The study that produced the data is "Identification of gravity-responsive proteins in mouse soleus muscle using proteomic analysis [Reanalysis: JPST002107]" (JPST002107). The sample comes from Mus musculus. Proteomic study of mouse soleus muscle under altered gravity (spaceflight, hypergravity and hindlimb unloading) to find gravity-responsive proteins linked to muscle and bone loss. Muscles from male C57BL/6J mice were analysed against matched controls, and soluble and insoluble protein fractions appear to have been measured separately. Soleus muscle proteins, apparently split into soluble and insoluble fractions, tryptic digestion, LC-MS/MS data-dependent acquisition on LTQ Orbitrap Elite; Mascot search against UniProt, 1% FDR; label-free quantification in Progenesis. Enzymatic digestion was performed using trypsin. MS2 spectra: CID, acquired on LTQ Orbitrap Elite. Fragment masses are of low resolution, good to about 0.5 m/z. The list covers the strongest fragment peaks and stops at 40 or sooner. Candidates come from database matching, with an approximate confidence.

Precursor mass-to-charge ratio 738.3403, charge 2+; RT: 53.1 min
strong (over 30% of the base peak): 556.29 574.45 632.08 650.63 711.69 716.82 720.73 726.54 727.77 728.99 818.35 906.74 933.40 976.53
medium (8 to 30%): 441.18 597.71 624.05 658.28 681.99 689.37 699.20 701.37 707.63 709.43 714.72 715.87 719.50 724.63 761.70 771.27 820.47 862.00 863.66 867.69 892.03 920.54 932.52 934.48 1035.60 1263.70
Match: LVDSKN[+0.9840]FDDYMK
Reliability: probable
Other candidates: -
Chemical formula: C65H98N14O23S; Intensity explained: 20%; Bond coverage: 5 of 11; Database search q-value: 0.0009; Species: Mus musculus; Order taken from the database: V2-K5, F7-D8, Y10-K12
Peak annotations: y3 +YMK = 441.18, y4 +D = 556.29, y6 +FD = 818.35, y7 +N[+0.9840] = 933.40, y11++ = 681.99, b6 = 658.28, b8 +FD = 920.54, b9 +D = 1035.60, y7 iso1 = 934.48